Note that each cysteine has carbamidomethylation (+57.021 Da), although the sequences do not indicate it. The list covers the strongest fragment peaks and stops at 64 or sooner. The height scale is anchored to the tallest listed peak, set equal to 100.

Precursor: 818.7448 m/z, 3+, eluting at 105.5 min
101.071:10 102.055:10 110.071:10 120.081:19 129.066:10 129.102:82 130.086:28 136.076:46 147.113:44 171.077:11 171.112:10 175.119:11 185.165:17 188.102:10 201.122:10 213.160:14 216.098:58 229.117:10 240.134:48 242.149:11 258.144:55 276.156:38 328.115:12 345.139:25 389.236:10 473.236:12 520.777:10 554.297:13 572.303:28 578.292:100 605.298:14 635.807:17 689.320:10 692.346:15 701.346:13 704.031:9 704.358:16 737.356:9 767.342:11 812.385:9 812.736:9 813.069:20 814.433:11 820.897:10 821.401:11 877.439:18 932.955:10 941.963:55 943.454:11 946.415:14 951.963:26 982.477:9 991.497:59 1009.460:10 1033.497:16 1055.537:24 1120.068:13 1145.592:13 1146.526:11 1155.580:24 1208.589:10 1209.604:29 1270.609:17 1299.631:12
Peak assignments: 147.113 [y1 +K]; 276.156 [y2 +E]; 389.236 [y3 +I]; 520.777 [y8 2+]; 1155.580 [y9 +D]; 578.292 [y9 2+]; 1270.609 [y10 +N[Deamidated]]; 635.807 [y10 2+]; 692.346 [y11 2+ +L]; 820.897 [y13 2+ +QE]; 877.439 [y14 2+ +L]; 941.963 [y15 2+ +E]; 991.497 [y16 2+ +V]; 1055.537 [y17 2+ +K]; 704.031 [y17 3+]; 1120.068 [y18 2+ +E]; 216.098 [b2 +TN]; 345.139 [b3 +E]; 473.236 [b4 +K]; 572.303 [b5 +V]; 701.346 [b6 +E]; 814.433 [b7 +L]; 1299.631 [b11]; 951.963 [b16 2+]; 1033.497 [b17 2+ +Y]; 129.102 [y1-H2O]; 130.086 [y1-NH3]; 258.144 [y2-H2O]; 812.385 [y13-NH3 2+]; 932.955 [y15-H2O 2+]; 328.115 [b3-NH3]; 554.297 [b5-H2O]; 943.454 [b16-NH3 2+]; 188.102 [a2]; 812.736 [p-H2O 3+]; 813.069 [p-NH3 3+]; 201.122 [int VE-CO]; 229.117 [int VE]; 242.149 [int LQ]; 101.071 [immonium Q]; 102.055 [immonium E]; 120.081 [immonium F]; 136.076 [immonium Y]; 821.401 [y13 2+ isotope]
Proposed peptide: TNEKVELQELN[Deamidated]DRFANYIEK
Probability: 99%
PTMs: deamidation on N11
Calculated monoisotopic mass: 2453.2074 Da
Mass error: +2.1 ppm
Intensity explained: 79%
Bond coverage: 14 of 19
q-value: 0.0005
From protein: Desmin (Des, P31001)
Location: 105-124
Precursor neutral mass: 2453.213 Da
Residues whose order the peaks leave open: T1-N2, Q8-E9, R13-N16

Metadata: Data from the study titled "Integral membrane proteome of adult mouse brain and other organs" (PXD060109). Species sampled: Mus musculus. Sample details: genotype: wild type; material: bladder; extract: integral membrane fraction (carbonate-extracted); time: adult. The peptides result from digestion with trypsin.